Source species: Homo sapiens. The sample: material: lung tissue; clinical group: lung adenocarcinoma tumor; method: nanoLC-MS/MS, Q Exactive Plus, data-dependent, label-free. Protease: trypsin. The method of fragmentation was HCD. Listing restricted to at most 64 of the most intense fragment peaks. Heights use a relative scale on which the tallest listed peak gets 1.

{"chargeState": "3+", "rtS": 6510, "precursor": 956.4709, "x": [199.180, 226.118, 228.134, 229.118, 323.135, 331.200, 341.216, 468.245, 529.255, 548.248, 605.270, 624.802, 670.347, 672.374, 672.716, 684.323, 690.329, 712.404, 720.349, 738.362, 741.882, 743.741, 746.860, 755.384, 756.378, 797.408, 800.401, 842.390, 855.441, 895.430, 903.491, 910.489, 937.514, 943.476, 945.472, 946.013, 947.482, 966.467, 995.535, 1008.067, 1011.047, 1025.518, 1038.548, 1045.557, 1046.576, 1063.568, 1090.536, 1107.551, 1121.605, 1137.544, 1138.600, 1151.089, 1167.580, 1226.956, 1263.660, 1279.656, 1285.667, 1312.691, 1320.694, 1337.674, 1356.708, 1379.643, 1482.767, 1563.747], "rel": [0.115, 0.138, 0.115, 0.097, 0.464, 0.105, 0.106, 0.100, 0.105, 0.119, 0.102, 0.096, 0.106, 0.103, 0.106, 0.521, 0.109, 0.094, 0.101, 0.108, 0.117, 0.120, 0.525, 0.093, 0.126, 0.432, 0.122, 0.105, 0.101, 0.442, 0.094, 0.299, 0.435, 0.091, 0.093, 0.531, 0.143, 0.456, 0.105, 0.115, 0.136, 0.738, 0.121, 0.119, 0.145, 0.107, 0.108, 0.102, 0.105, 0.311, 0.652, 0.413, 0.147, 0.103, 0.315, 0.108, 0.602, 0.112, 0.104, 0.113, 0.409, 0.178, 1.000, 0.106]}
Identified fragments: [(1025.518, "y(9)"), (1138.600, "y(10)"), (1285.667, "y(11)"), (946.013, "y(17)²⁺"), (746.860, "b(14)-H2O²⁺"), (684.323, "y(6)"), (323.135, "b(3)-H2O"), (937.514, "y(17)-NH3²⁺"), (797.408, "y(7)"), (1151.089, "y(21)²⁺"), (1356.708, "y(12)"), (1263.660, "y(23)²⁺"), (910.489, "y(8)"), (1379.643, "b(13)-H2O"), (226.118, "int(PQ)"), (548.248, "b(5)-H2O"), (228.134, "int(LN)"), (690.329, "b(13)-H2O²⁺"), (670.347, "y(12)-NH3²⁺"), (1563.747, "b(15)-H2O"), (341.216, "int(LNL)"), (605.270, "b(6)-H2O"), (468.245, "y(4)"), (229.118, "int(LD)")]
Call: EPNPQGESHPPLNLAFLDILSEFSSK isolated at M+1 (very likely)
Mods: none; Intensity explained: 55%; Protein's organism: Homo sapiens; Observed mass: 2866.391 Da (M+1 peak); Order taken from the database: E1-N3, P4-Q5, G6-H9, P10-L14, S21-E22, F23-K26